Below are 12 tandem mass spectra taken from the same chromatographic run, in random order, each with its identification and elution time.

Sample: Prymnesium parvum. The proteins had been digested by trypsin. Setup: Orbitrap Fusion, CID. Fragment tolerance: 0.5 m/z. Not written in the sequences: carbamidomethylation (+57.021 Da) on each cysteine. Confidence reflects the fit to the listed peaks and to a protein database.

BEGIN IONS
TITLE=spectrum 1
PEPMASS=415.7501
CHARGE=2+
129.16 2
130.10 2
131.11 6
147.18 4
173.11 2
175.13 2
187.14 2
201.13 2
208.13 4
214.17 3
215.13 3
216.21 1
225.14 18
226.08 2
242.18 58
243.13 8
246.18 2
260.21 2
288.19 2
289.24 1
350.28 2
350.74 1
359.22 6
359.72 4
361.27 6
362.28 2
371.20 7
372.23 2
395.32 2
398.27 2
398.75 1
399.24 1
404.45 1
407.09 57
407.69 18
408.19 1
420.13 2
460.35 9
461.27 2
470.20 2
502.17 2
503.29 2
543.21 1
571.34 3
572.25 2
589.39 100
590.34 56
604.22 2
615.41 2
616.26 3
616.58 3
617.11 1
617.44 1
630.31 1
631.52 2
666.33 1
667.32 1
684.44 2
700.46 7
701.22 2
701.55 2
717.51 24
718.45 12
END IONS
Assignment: IQEVTLK (very strong, 99%)
Annotated peaks: 130.10 [y1-17], 147.18 [y1], 214.17 [a2], 225.14 [b2-17], 242.18 [b2], 260.21 [y2], 359.22 [y6^2+], 361.27 [y3], 362.28 [y3 M+1], 371.20 [b3], 372.23 [b3 M+1], 407.09 [prec-18^2+], 407.69 [prec-17^2+], 460.35 [y4], 461.27 [y4 M+1], 470.20 [b4], 589.39 [y5], 700.46 [y6-17], 717.51 [y6], 718.45 [y6 M+1]
Eluted at 38.2 min

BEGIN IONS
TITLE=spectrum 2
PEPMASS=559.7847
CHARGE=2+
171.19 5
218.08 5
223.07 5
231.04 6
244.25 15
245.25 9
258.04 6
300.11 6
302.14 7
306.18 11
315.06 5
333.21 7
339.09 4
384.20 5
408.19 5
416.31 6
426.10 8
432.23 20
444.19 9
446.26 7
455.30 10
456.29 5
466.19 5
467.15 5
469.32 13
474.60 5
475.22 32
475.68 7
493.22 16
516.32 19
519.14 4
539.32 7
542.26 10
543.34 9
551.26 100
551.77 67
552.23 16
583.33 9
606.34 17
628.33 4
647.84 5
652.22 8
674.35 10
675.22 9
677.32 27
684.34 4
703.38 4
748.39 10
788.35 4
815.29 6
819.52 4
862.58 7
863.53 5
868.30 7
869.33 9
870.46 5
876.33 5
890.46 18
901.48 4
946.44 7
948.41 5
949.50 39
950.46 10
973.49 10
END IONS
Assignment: GISGTQEDIAK (very strong, 99%)
Annotated peaks: 171.19 [b2], 218.08 [y2], 258.04 [b3], 315.06 [b4], 416.31 [b5], 446.26 [y4], 475.22 [y9^2+], 516.32 [a6], 551.26 [prec-18^2+], 551.77 [prec-17^2+], 703.38 [y6], 788.35 [b8], 901.48 [b9], 948.41 [y9]
Eluted at 32.3 min

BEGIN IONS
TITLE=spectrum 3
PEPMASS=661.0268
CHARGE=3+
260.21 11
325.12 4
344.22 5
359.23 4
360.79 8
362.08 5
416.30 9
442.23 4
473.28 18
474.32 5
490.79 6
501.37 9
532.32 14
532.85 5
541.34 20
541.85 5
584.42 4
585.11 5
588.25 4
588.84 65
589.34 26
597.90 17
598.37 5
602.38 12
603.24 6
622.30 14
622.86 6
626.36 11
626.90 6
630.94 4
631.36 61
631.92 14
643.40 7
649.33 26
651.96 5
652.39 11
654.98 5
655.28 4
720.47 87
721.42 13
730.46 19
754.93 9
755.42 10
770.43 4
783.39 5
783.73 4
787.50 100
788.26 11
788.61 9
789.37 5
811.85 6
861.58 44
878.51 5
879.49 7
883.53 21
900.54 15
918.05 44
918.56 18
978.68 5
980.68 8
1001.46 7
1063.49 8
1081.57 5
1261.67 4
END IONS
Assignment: HVVEALAPYTLGQEGGVLK (very strong, 99%)
Annotated peaks: 260.21 [y2], 359.23 [y3], 360.79 [b7^2+], 416.30 [y4], 473.28 [y5], 474.32 [y5 M+1], 490.79 [b9^2+], 501.37 [y10^2+], 532.32 [b10-18^2+], 541.34 [b10^2+], 584.42 [y6-18], 588.84 [b11-18^2+], 597.90 [b11^2+], 602.38 [y6], 603.24 [y6 M+1], 626.36 [b12^2+], 631.36 [y12^2+], 649.33 [b6], 720.47 [b7], 721.42 [b7 M+1], 730.46 [y7], 754.93 [b14^2+], 770.43 [y8-17], 783.39 [b15^2+], 787.50 [y8], 811.85 [b16^2+], 861.58 [b17^2+], 883.53 [y9-17], 900.54 [y9], 918.05 [b18^2+], 980.68 [b9], 1001.46 [y10], 1063.49 [b10-18], 1081.57 [b10], 1261.67 [y12]
Eluted at 85.7 min

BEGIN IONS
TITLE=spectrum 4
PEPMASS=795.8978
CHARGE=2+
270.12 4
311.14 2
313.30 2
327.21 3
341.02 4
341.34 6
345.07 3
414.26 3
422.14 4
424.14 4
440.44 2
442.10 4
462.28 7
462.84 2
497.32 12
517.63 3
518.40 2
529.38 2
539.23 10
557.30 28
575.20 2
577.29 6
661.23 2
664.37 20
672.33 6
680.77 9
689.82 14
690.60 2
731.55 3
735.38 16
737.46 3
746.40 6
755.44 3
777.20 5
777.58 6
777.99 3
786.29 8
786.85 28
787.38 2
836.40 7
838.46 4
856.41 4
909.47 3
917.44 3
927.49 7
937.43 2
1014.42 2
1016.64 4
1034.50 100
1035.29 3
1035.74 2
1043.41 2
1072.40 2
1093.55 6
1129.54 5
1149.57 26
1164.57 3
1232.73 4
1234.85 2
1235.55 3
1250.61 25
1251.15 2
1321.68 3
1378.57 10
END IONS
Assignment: VLGATDPTTASDSSLR (very strong, 99%)
Annotated peaks: 313.30 [a4], 341.34 [b4], 414.26 [a5], 462.28 [y4], 529.38 [a6], 539.23 [b6-18], 557.30 [b6], 577.29 [y5], 664.37 [y6], 680.77 [y14-18^2+], 689.82 [y14^2+], 735.38 [y7], 746.40 [y15^2+], 755.44 [b8], 786.85 [prec-18^2+], 836.40 [y8], 838.46 [b9-18], 856.41 [b9], 909.47 [b10-18], 927.49 [b10], 937.43 [y9], 1014.42 [b11], 1034.50 [y10], 1129.54 [b12], 1149.57 [y11], 1250.61 [y12], 1321.68 [y13], 1378.57 [y14]
Eluted at 57.3 min

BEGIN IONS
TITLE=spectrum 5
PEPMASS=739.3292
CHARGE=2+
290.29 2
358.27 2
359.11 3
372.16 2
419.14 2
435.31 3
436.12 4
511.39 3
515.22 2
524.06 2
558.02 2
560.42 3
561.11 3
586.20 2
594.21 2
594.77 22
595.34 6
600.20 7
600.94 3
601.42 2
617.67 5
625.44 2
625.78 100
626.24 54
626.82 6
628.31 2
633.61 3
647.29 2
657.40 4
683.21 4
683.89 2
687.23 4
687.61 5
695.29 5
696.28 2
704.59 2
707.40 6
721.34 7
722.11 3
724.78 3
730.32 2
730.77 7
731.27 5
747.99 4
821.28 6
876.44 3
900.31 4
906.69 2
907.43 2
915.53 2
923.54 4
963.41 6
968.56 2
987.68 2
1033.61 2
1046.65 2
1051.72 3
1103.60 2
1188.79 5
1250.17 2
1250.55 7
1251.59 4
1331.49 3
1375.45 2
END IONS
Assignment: INPGQM[+15.9949]SNEDQTK (very strong, 99%)
Annotated peaks: 358.27 [y3-18], 625.78 [y11^2+], 657.40 [b6], 821.28 [y7], 1250.55 [y11], 1251.59 [y11 M+1], 1331.49 [b12]
Eluted at 32.9 min

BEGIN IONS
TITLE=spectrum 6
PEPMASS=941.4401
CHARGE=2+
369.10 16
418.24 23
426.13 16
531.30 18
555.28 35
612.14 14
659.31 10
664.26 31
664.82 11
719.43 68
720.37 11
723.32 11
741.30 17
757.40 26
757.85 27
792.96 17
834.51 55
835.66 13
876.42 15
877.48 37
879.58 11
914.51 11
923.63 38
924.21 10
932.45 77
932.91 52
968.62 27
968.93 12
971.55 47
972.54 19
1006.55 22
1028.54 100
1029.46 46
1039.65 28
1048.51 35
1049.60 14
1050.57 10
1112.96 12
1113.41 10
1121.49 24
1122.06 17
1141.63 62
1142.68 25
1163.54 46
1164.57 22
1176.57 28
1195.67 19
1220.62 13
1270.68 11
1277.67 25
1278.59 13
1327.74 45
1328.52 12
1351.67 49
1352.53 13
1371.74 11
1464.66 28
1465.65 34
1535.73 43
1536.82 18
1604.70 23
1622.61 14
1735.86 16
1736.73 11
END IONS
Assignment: [-17.0265]-QWAGEGELGHDGMIASLK (very strong, 99%)
Annotated peaks: 369.10 [b3], 418.24 [y4], 426.13 [b4], 531.30 [y5], 555.28 [b5], 664.26 [y13^2+], 719.43 [y7], 720.37 [y7 M+1], 723.32 [b7-18], 741.30 [b7], 757.40 [y15^2+], 792.96 [y16^2+], 834.51 [y8], 835.66 [y8 M+1], 932.45 [prec-18^2+], 971.55 [y9], 972.54 [y9 M+1], 1028.54 [y10], 1029.46 [y10 M+1], 1048.51 [b10], 1049.60 [b10 M+1], 1141.63 [y11], 1142.68 [y11 M+1], 1163.54 [b11], 1164.57 [b11 M+1], 1220.62 [b12], 1270.68 [y12], 1327.74 [y13], 1351.67 [b13], 1352.53 [b13 M+1], 1464.66 [b14], 1535.73 [b15], 1536.82 [b15 M+1], 1604.70 [b16-18], 1622.61 [b16], 1735.86 [b17], 1736.73 [b17 M+1]
Eluted at 99.7 min

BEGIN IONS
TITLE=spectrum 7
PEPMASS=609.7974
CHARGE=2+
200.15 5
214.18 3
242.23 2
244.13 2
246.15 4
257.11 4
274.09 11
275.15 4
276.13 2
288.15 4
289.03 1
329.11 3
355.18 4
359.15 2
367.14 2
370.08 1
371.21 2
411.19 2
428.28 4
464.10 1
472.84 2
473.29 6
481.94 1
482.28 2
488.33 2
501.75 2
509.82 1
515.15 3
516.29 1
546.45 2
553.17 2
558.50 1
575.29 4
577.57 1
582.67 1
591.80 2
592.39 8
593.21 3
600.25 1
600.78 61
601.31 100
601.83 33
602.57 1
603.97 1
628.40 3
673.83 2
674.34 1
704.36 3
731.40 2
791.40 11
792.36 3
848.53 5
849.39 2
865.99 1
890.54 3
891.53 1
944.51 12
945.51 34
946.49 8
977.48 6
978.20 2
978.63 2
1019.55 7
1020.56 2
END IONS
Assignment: AQEVSESELAR (very strong, 99%)
Annotated peaks: 200.15 [b2], 246.15 [y2], 288.15 [y5^2+], 329.11 [b3], 359.15 [y3], 428.28 [b4], 488.33 [y4], 515.15 [b5], 516.29 [b5 M+1], 575.29 [y5], 600.78 [prec-18^2+], 704.36 [y6], 731.40 [b7], 791.40 [y7], 792.36 [y7 M+1], 890.54 [y8], 891.53 [y8 M+1], 1019.55 [y9], 1020.56 [y9 M+1]
Eluted at 39.3 min

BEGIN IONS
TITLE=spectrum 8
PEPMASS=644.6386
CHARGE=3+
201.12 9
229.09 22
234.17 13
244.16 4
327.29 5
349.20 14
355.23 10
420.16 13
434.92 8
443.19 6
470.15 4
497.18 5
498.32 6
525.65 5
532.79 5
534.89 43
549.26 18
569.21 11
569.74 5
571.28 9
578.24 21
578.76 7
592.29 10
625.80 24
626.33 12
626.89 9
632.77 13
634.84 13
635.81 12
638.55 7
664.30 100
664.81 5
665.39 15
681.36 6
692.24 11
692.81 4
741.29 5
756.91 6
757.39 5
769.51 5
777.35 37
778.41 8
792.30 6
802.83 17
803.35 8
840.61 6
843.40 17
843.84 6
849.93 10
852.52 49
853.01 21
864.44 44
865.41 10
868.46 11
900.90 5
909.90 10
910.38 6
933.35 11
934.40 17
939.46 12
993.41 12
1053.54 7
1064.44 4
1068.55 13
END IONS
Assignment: LDVDKPAEAESLDEADSK (very strong, 99%)
Annotated peaks: 201.12 [a2], 229.09 [b2], 234.17 [y2], 349.20 [y3], 420.16 [y4], 434.92 [b8^2+], 443.19 [b4], 532.79 [y10^2+], 534.89 [b10^2+], 549.26 [y5], 571.28 [b5], 578.24 [b11^2+], 625.80 [b12-18^2+], 632.77 [y12^2+], 634.84 [b12^2+], 664.30 [y6], 681.36 [y13^2+], 692.24 [b13^2+], 756.91 [b14^2+], 777.35 [y7], 778.41 [y7 M+1], 792.30 [b15^2+], 802.83 [y15^2+], 843.40 [y16-18^2+], 849.93 [b16^2+], 852.52 [y16^2+], 864.44 [y8], 865.41 [y8 M+1], 868.46 [b8], 900.90 [y17-18^2+], 909.90 [y17^2+], 939.46 [b9], 993.41 [y9], 1064.44 [y10], 1068.55 [b10]
Eluted at 58.5 min

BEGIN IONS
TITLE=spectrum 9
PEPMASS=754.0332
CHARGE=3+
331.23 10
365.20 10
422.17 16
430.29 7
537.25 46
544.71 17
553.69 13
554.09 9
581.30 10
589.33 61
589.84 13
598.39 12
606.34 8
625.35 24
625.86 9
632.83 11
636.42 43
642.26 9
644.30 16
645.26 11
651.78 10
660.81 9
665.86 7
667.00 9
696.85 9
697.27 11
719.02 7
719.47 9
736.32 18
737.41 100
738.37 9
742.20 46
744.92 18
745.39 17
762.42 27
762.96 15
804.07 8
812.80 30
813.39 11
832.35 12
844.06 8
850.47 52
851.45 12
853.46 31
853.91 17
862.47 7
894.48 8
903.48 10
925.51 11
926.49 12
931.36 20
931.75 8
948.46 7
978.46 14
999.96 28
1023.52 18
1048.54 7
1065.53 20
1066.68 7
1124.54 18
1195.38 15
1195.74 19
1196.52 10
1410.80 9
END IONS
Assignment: [-17.0265]-QGLMTTVHATTASQLTVDGSMK (very strong, 99%)
Annotated peaks: 365.20 [y3], 422.17 [y4], 537.25 [y5], 589.33 [b12-18^2+], 598.39 [b12^2+], 632.83 [b13-18^2+], 636.42 [y6], 737.41 [y7], 738.37 [y7 M+1], 762.42 [b15^2+], 804.07 [b16-18^2+], 812.80 [b16^2+], 850.47 [y8], 853.46 [b17-18^2+], 862.47 [b17^2+], 894.48 [a9], 948.46 [b19^2+], 978.46 [y9], 1023.52 [b10], 1065.53 [y10], 1066.68 [y10 M+1], 1124.54 [b11], 1195.74 [b12], 1410.80 [b14]
Eluted at 105.2 min

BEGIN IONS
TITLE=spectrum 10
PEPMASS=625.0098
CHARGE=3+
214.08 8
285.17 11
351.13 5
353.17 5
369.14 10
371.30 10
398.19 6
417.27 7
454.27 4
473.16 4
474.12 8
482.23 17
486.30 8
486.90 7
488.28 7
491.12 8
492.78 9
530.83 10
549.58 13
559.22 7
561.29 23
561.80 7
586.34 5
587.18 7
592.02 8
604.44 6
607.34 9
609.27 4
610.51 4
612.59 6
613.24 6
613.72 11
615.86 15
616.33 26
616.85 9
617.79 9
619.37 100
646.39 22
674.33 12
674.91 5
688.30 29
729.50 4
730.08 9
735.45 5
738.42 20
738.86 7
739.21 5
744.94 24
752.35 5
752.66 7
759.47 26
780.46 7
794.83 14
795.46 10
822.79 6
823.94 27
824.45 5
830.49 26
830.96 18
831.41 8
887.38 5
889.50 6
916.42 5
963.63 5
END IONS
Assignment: VNALQLLHPAATGTDPVR (very strong, 99%)
Annotated peaks: 214.08 [b2], 285.17 [b3], 371.30 [y3], 398.19 [b4], 486.30 [y4], 492.78 [y10^2+ or y14^3+], 561.29 [y11^2+], 587.18 [y5], 617.79 [y12^2+], 619.37 [prec-18^3+], 674.33 [y13^2+], 735.45 [b7-17], 738.42 [y14^2+], 794.83 [y15^2+], 830.49 [y16^2+], 889.50 [b8]
Eluted at 82.5 min

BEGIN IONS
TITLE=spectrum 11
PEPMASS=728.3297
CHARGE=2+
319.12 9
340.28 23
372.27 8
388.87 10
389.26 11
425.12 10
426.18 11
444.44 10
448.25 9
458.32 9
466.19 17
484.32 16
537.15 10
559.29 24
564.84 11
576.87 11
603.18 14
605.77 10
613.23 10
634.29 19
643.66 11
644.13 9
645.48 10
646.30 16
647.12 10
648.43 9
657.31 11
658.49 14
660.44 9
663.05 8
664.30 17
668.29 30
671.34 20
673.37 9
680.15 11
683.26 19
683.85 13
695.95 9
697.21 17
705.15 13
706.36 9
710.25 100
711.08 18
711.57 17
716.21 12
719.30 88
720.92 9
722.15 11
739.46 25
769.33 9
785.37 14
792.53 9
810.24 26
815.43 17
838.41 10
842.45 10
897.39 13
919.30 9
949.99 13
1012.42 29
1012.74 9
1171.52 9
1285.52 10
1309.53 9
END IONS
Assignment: AVDGTDSAADSFATK (very strong, 99%)
Annotated peaks: 319.12 [y3], 426.18 [b5-18], 448.25 [y4-18], 466.19 [y4], 559.29 [b6], 646.30 [b7], 668.29 [y6], 719.30 [prec-18^2+], 739.46 [y7], 810.24 [y8], 897.39 [y9], 1012.42 [y10], 1285.52 [y13], 1309.53 [b14]
Eluted at 48.5 min

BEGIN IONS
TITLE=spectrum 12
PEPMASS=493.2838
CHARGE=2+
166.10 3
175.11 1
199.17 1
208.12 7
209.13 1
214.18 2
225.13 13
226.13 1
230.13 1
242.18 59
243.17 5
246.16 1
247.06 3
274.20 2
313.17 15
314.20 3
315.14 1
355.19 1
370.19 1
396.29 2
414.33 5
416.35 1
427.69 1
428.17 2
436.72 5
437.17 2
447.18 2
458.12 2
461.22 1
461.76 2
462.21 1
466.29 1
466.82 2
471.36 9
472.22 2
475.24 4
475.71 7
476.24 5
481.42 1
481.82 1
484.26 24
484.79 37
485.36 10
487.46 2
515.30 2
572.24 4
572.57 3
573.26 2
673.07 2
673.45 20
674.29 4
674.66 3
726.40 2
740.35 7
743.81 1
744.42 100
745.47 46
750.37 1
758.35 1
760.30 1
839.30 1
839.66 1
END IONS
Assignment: LQATTPAGVK (very strong, 99%)
Annotated peaks: 225.13 [b2-17], 242.18 [b2], 313.17 [b3], 414.33 [b4], 436.72 [y9^2+], 471.36 [y5], 472.22 [y5 M+1], 484.26 [prec-18^2+], 572.24 [y6], 673.45 [y7], 674.29 [y7 M+1], 726.40 [y8-18], 740.35 [b8], 744.42 [y8], 745.47 [y8 M+1]
Eluted at 29.7 min